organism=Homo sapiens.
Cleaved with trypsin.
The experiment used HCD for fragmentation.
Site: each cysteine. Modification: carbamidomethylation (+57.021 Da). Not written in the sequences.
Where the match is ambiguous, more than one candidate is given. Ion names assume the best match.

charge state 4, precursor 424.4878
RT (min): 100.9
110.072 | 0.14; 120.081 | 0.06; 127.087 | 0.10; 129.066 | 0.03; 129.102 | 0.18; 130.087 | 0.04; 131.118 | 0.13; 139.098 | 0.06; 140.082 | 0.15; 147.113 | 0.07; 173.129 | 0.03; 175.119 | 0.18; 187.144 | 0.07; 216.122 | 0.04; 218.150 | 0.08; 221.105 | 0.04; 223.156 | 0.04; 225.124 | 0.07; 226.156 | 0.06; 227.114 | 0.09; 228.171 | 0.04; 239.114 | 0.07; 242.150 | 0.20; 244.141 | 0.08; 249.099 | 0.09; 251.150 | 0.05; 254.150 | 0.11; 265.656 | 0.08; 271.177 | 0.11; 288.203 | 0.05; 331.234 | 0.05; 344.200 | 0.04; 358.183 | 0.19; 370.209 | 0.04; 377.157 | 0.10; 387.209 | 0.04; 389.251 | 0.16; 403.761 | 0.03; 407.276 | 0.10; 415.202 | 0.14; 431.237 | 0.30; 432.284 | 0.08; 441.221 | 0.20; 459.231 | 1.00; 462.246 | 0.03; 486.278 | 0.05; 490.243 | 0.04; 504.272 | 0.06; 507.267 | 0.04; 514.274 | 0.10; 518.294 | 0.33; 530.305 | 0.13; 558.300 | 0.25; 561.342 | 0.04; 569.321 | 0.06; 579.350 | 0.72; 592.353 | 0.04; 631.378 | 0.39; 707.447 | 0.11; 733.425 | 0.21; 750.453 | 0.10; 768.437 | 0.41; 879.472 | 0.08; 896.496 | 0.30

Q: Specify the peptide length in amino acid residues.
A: Residue count: 14.

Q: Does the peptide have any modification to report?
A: No.

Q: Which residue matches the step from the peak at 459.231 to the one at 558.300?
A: The residue mass of valine (V) is 99.068, which matches the gap of 99.069.

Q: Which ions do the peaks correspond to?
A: y1 (175.119), y2 (288.203), y3 (389.251), y4 (518.294), y5 (631.378), y6 (768.437), y7 (896.496), y9++ (569.321), b2 (244.141), b3 (358.183), b4 (459.231), b5 (558.300), y2-NH3 (271.177), y7-NH3 (879.472), y8-NH3++ (504.272), b2-NH3 (227.114), b4-H2O (441.221), a4 (431.237), a5 (530.305), internal HL-CO (223.156), internal LQ (242.150), internal HL (251.150), internal LQQ (370.209), internal LQQH (507.267), H immonium (110.072)

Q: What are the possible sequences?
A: SRNTVLQQHLETLR
Certainty: confident